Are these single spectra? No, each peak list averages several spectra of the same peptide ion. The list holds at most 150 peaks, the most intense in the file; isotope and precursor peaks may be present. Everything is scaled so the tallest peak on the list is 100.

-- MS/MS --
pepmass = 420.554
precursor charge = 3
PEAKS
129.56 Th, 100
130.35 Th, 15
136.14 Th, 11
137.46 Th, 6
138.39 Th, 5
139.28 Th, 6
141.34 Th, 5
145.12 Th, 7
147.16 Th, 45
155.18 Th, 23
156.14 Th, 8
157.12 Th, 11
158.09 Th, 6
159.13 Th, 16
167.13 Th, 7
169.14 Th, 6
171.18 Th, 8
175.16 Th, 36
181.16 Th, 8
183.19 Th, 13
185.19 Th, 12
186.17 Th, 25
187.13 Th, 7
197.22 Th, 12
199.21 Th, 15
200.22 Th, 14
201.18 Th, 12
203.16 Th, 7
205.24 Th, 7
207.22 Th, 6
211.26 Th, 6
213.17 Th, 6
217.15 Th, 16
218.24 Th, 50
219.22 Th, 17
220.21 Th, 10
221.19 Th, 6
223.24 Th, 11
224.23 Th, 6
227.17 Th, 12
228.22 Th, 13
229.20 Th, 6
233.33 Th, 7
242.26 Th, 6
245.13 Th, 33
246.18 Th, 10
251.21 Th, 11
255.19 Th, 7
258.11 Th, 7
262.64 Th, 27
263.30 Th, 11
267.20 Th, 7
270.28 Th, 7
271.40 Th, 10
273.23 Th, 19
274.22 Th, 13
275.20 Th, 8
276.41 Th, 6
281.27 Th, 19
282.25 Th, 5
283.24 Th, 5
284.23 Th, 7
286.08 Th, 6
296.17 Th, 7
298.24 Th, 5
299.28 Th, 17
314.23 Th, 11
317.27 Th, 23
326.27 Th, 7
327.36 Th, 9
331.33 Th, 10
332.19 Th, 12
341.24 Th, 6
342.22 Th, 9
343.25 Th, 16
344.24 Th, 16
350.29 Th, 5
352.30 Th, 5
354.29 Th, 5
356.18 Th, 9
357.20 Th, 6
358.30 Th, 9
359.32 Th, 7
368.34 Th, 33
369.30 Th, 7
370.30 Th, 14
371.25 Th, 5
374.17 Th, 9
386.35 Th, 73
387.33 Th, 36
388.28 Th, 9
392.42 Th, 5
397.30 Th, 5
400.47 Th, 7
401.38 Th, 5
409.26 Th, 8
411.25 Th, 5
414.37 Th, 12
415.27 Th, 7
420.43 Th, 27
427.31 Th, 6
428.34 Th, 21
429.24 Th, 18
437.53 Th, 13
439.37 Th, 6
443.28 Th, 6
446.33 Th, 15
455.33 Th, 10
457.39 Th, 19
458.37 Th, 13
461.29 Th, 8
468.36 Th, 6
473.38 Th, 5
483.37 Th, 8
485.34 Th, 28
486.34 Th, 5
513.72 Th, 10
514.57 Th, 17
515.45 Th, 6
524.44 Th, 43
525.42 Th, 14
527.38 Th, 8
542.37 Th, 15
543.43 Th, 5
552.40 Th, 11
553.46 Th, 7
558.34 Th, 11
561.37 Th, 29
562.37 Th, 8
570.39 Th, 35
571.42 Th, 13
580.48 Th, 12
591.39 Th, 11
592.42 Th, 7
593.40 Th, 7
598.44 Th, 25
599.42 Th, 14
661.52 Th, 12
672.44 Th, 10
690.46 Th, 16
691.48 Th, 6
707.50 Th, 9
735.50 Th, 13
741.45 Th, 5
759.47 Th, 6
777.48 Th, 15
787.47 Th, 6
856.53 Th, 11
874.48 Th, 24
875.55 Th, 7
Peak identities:
m/z 386.35: b4
m/z 218.24: y2
m/z 147.16: y1
m/z 570.39: b6
m/z 245.13: a3
m/z 368.34: b4-H2O
m/z 561.37: y5
m/z 874.48: y8
m/z 317.27: y3
m/z 428.34: y4-H2O
m/z 273.23: b3
m/z 299.28: y3-H2O
m/z 690.46: y6
m/z 777.48: y7
m/z 446.33: y4
m/z 571.42: b6 M+1
m/z 558.34: y10++
m/z 552.40: b6-H2O
m/z 483.37: b5
m/z 562.37: y5 M+1
m/z 145.12: b2
m/z 875.55: y8 M+1
m/z 255.19: b3-H2O
m/z 691.48: y6 M+1
Best match: SGKLPSEDEVAK
Confidence: secure
Could also be: nothing close
Formula: C53H90N14O21; Theoretical neutral mass: 1258.6405 Da; Share of listed intensity explained: 27%; Cleavages seen: 10 of 11

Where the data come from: Taxonomy: Zea mays. The technique used to fragment the peptides was HCD. The fragment scans are low resolution (about ±0.5 m/z).